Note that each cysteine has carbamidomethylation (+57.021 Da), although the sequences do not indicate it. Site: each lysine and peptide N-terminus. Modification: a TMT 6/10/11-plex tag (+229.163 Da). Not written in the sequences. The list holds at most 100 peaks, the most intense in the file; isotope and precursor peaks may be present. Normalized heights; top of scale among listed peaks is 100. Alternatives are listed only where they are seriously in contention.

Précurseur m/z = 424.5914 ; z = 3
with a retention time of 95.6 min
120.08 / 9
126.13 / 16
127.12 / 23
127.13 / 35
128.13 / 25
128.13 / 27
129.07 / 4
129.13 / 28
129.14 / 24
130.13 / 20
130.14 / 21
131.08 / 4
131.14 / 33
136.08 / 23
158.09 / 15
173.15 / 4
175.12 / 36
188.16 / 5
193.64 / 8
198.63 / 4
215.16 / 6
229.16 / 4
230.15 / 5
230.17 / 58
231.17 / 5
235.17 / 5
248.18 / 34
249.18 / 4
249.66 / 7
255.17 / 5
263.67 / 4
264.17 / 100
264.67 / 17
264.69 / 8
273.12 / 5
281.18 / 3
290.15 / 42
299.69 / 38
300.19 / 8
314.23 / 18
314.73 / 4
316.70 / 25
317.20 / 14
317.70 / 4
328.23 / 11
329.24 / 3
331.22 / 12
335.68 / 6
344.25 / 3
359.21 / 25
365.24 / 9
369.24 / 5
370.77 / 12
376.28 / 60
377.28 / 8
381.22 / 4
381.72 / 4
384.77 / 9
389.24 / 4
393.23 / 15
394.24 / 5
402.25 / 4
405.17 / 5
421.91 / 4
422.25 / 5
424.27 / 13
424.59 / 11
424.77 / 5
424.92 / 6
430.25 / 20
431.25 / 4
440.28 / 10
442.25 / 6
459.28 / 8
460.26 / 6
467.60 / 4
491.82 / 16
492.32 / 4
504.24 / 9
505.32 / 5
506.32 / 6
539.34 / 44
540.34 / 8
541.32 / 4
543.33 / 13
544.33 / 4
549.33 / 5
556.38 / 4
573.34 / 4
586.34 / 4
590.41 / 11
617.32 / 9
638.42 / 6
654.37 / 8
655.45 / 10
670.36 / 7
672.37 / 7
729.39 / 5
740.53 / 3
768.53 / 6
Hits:
1) RAVVIVDDR	firm
Mods: only the fixed ones; Chemical formula: C52[13C]4H99N16[15N]O16; Error: -2.9 ppm; Share of listed intensity explained: 42%; Cleavages seen: 8 of 8; Neutral mass: 1270.752 Da; Order not shown by the fragments: none
Annotated peaks: reporter = 126.13; reporter = 127.12; reporter = 127.13; reporter = 128.13; reporter = 128.13; reporter = 129.13; reporter = 129.14; reporter = 130.13; reporter = 130.14; reporter = 131.14; y1-NH3 = 158.09; y1 = 175.12; b1 2+ = 193.64; b2 2+ = 229.16; cleaved tag = 230.17; cleaved tag 13C = 231.17; y2-NH3 = 273.12; y2 = 290.15; b4 2+ = 328.23; b5 2+ = 384.77; y3 = 405.17; prec 3+ = 424.59; prec 3+ 13C = 424.92; b2-NH3 = 440.28; b7 2+ = 491.82; b7 2+ 13C = 492.32; y4 = 504.24; b8 2+ = 549.33; b3 = 556.38; y5 = 617.32; b4-NH3 = 638.42; b4 = 655.45; a5 = 740.53; b5 = 768.53

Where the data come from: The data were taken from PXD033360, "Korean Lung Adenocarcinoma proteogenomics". Origin (species): Homo sapiens. Conditions of this sample: material: lung tissue; clinical group: never-smoker lung adenocarcinoma without EGFR or ALK alteration; extract: tryptic peptides, high-pH reversed-phase fraction, global proteome; fraction: 12. Protein cleavage by trypsin. Setup: Q Exactive, HCD.